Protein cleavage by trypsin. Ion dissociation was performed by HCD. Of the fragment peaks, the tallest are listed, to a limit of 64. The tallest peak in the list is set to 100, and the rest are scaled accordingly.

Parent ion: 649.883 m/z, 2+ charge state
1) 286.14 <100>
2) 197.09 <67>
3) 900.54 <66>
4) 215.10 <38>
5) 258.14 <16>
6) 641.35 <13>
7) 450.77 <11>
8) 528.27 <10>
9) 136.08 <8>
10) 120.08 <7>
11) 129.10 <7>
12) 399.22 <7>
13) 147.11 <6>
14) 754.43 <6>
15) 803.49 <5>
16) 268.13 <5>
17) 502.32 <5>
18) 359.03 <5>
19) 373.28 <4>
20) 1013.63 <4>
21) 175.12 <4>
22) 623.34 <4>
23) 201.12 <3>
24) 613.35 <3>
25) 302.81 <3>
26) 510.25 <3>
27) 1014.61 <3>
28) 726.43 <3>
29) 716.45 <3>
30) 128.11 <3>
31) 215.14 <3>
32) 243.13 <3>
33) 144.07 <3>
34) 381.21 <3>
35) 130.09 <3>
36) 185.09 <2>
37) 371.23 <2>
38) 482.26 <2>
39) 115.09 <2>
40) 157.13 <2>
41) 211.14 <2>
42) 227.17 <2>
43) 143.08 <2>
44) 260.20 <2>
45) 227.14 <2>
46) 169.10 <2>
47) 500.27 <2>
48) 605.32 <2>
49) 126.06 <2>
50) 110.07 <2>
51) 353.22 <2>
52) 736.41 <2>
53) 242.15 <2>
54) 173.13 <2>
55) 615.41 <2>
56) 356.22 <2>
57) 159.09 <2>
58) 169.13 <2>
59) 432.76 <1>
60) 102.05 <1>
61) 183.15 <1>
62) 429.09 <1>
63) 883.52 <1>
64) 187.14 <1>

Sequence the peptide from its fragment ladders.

Precursor m/z 649.883, charge 2+, neutral mass 1297.751 Da.

y-ion series, C-terminus onward, starting at 19.018 (water plus a proton):
y1 147.11: +128.09 = K
y2 260.20: +113.09 = L/I
y3 373.28: +113.08 = L/I
y4 502.32: +129.04 = E
y5 615.41: +113.09 = L/I
y6 716.45: +101.04 = T
y7 803.49: +87.04 = S
y8 900.54: +97.05 = P
y9 1013.63: +113.09 = L/I
Interval from the last y ion to the full peptide (MH+): 285.13 = possibly E + R, or V + W

Beginning at a proton (1.007), read the b ions from the N-terminus:
b1 144.07: +143.06 = T with the terminal +42.01
b2 215.10: +71.03 = A
b3 286.14: +71.04 = A
b4 399.22: +113.08 = L/I

The peptide matched here is (ac)-TAALPSTLELLK; its mass is calculated as 1297.749 Da. Note that the steps do not separate L from I.

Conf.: 99%
Peak labels:
b3 286.14
b2-H2O 197.09
y8 900.54
b2 215.10
a3 258.14
internal PSTLEL 641.35
y8++ 450.77
internal PSTLE 528.27
y1-H2O 129.10
b4 399.22
y1 147.11
y7 803.49
b3-H2O 268.13
y4 502.32
y3 373.28
y9 1013.63
y6 716.45
internal TL 215.14
internal LE 243.13
b1 144.07
b4-H2O 381.21
y1-NH3 130.09
internal PS 185.09
a4 371.23
internal AA-CO 115.09
internal LP 211.14
internal LL 227.17
internal AA 143.08
y2 260.20
internal AALP 353.22
y5 615.41
internal LEL 356.22
immonium E 102.05
internal LP-CO 183.15
internal TL-CO 187.14